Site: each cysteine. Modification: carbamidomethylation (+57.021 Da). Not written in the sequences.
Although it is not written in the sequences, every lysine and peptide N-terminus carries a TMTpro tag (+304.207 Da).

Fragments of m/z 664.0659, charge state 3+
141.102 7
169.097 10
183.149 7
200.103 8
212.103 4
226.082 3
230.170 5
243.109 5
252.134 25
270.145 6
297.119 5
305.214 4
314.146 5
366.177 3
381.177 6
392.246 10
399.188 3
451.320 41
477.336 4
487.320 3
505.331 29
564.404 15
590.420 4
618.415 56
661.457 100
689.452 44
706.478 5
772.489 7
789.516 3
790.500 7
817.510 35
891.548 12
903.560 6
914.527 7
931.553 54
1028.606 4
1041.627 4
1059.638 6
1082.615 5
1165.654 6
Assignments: y1 +K 451.320; y2 +L 564.404; y3 +P 661.457; y4 +E 790.500; y5 +T 891.548; y7 +PA 1059.638; b1 +S 392.246; b2 +I 505.331; b3 +I 618.415; b4 +A 689.452; b5 +Q 817.510; b6 +N 931.553; b7 +P 1028.606; y4-H2O 772.489; y7-H2O 1041.627; b2-H2O 487.320; b6-NH3 914.527; b8-NH3 1082.615; a2 477.336; a3 590.420; a5 789.516; a6 903.560; internal PA-CO 141.102; internal PA 169.097; internal AQ 200.103; internal NP 212.103; internal QN 243.109; internal PAT-H2O 252.134; internal PAT 270.145; internal AQN 314.146; internal PATE 399.188; tag ion 305.214
Call: SIIAQNPATEPLK
ID confidence: near certain
Mods: only the fixed ones
Formula: C77[13C]14H154N18[15N]4O26
Theoretical neutral mass: 1989.1756 Da
Precursor mass error: +0.1 ppm
Intensity explained: 93%
Order not shown by the fragments: none

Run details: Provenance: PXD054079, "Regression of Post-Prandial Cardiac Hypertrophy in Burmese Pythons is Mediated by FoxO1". The sample under study is from Python bivittatus. Conditions of this sample: material: heart ventricle tissue; mixed: pooled feeding timepoints (TMT multiplex). Digestion: trypsin. The instrument was Q Exactive HF-X. The software merged each recognised isotope cluster into one peak at charge 1.